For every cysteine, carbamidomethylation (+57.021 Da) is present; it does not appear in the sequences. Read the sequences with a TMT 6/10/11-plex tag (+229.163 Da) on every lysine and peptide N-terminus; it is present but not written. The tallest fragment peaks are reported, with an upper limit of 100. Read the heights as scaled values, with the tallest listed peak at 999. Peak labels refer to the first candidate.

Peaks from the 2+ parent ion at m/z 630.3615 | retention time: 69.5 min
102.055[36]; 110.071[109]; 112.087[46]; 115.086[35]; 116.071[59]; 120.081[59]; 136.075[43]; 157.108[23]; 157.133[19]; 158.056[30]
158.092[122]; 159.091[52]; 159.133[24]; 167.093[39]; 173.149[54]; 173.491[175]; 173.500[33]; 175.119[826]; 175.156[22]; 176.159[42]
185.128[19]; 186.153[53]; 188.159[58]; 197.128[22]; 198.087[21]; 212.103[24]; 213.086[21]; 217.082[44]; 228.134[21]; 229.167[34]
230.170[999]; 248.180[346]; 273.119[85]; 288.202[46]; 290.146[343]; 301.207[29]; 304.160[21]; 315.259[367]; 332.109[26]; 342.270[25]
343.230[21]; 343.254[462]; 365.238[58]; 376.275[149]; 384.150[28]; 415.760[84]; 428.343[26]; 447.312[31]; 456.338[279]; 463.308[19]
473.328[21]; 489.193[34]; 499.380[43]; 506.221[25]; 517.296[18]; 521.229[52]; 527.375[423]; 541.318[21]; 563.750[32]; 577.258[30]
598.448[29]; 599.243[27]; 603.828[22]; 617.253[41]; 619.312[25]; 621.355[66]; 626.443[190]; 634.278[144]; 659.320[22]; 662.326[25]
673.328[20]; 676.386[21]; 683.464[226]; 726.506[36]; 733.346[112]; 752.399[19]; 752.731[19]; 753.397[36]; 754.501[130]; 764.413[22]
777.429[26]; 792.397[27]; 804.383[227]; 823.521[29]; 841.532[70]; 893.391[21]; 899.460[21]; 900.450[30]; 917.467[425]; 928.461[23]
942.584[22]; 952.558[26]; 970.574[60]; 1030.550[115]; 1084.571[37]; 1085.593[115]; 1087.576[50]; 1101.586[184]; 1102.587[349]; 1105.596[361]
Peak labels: 175.119 = y1 +R; 290.146 = y2 +D; 506.221 = y4 +SE; 577.258 = y5 +A; 634.278 = y6 +G; 733.346 = y7 +V; 804.383 = y8 +A; 917.467 = y9 +L; 343.254 = b1 +I; 456.338 = b2 +L; 527.375 = b3 +A; 626.443 = b4 +V; 683.464 = b5 +G; 754.501 = b6 +A; 841.532 = b7 +S; 970.574 = b8 +E; 1085.593 = b9 +D; 157.108 = y1-18; 158.092 = y1-17; 273.119 = y2-17; 489.193 = y4-17; 617.253 = y6-17; 899.460 = y9-18; 823.521 = b7-18; 952.558 = b8-18; 315.259 = a1; 428.343 = a2; 499.380 = a3; 598.448 = a4; 726.506 = a6; 942.584 = a8; 621.355 = p-18^2; 157.133 = internal LA-28; 185.128 = internal LA; 217.082 = internal SE; 228.134 = internal AVG; 332.109 = internal SED; 102.055 = imm. E; 112.087 = imm. R-17; 230.170 = cleaved tag
Proposed peptide: ILAVGASEDR
Confidence: very high
Molecular formula: C51[13C]4H95N14[15N]O18
Calculated monoisotopic mass: 1258.7084 Da
Error: +0.0 ppm
Bond coverage: 9 of 9
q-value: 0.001
Neutral mass: 1258.708 Da
Specificity: one end was not made by the enzyme

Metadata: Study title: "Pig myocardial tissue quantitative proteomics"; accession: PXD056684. The sample was obtained from Sus scrofa domesticus. Sample conditions: strain: Large White; material: myocardial tissue. Protein cleavage by trypsin. Acquisition: HCD on Orbitrap Fusion.